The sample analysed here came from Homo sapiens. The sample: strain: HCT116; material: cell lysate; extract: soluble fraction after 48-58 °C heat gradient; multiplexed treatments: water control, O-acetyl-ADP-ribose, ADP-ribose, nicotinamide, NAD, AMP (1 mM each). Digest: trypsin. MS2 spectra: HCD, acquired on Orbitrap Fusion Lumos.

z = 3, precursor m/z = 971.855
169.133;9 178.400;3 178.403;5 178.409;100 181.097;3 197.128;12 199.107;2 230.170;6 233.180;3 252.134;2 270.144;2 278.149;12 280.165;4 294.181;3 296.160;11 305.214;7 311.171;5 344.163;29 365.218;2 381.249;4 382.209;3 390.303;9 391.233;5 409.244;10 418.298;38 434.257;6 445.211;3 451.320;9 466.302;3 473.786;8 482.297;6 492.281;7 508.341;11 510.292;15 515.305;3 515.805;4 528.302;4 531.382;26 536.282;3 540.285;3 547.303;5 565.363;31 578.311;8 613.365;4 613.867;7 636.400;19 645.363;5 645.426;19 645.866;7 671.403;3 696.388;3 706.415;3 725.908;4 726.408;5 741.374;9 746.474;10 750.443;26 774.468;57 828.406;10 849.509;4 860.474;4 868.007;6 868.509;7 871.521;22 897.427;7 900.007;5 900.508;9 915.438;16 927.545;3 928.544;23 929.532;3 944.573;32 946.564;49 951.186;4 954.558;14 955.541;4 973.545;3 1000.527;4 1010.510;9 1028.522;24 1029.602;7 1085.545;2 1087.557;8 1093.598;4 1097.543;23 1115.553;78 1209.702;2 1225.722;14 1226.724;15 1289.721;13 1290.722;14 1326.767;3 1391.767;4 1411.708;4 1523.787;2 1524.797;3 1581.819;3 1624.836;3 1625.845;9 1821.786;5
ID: [TMTpro]-EGSYSSLSPPTLTPVM[Oxidation]PVNAGGK[TMTpro] [0.99]
Modifications: a TMTpro tag on the N-terminus, oxidation on M16 and a TMTpro tag on K23
Monoisotopic mass: 2912.5451 Da
Explained intensity: 53%
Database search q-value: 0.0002
Protein match: Probable JmjC domain-containing histone demethylation protein 2C (JMJD1C, Q15652)
Taxon: Homo sapiens
Observed mass: 2912.543 Da
Order not fixed by the main ion series: G2-S3, P9-L12, P14-V15
Annotation: y1 +K[TMTpro] = 451.320, y2 +G = 508.341, y3 +G = 565.363, y4 +A = 636.400, y5 +N = 750.443, y6 +V = 849.509, y7 +P = 946.564, y7 2+ = 473.786, y8 +M[Oxidation] = 1093.598, y8 2+ = 547.303, y10 +PV = 1289.721, y10 2+ = 645.363, y15 2+ = 900.007, b1 +[TMTpro]-E = 434.257, b3 +GS = 578.311, b4 +Y = 741.374, b5 +S = 828.406, b6 +S = 915.438, b7 +L = 1028.522, b8 +S = 1115.553, b12 = 1523.787, b13 +T = 1624.836, y7-NH3 = 929.532, y8-CH4SO = 1029.602, y8-CH4SO 2+ = 515.305, y10-CH4SO = 1225.722, y10-CH4SO 2+ = 613.365, y11-CH4SO = 1326.767, y15-CH4SO 2+ = 868.007, b6-H2O = 897.427, b7-H2O = 1010.510, b8-H2O = 1097.543, a7 = 1000.527, a8 = 1087.557, int. PPT-H2O = 278.149, int. PPT = 296.160, int. PVN = 311.171, int. PVM[Oxidation] = 344.163, int. PVNA = 382.209, int. PPTL = 409.244, int. TPVM[Oxidation] = 445.211, int. PPTLT = 510.292, int. PVM[Oxidation]PV = 540.285, tag ion = 305.214, y10 2+ 13C = 645.866, y15-CH4SO 2+ 13C = 868.509, y15 2+ 13C = 900.508, y10-CH4SO 13C = 1226.724, y10 13C = 1290.722, b12 13C = 1524.797